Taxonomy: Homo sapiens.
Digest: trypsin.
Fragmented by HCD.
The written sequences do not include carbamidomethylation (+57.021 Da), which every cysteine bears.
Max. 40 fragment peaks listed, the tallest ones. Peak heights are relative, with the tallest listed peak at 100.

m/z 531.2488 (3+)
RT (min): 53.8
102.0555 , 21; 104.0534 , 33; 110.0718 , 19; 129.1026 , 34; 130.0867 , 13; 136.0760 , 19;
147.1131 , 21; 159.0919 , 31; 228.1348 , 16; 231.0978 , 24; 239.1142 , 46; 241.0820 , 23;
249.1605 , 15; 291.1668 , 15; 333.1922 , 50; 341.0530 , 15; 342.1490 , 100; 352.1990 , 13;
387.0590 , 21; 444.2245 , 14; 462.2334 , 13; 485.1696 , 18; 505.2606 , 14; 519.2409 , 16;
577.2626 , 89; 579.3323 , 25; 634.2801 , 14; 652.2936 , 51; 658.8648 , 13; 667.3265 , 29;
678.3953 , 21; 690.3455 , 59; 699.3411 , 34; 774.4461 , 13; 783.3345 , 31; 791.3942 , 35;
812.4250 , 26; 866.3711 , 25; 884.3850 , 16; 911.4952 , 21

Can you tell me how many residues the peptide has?
It has 13 residues.

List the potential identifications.
1) EEGPKEMTLDEWK	0.99

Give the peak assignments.
- y4, 577.2626
- y5, 690.3455
- b6-H2O, 652.2936
- y2, 333.1922
- y6, 791.3942
- y1-H2O, 129.1026
- immonium M, 104.0534
- immonium W, 159.0919
- b7-H2O, 783.3345
- y11++, 667.3265
- a2, 231.0978
- b2-H2O, 241.0820
- y1, 147.1131
- a1, 102.0555
- b8-H2O, 884.3850
- y3-H2O, 444.2245
- y3, 462.2334
- y1-NH3, 130.0867

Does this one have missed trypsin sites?
Missed after K5; count 1.

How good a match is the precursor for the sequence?
The calculated m/z is 531.2485, so the error is +0.6 ppm.

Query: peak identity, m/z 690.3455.
The m/z 690.3455 peak is y5, meaning the last 5 residues (LDEWK), charge 1+.

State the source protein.
SERPINE1 mRNA-binding protein 1 (SERBP1, Q8NC51), residues 282 to 294.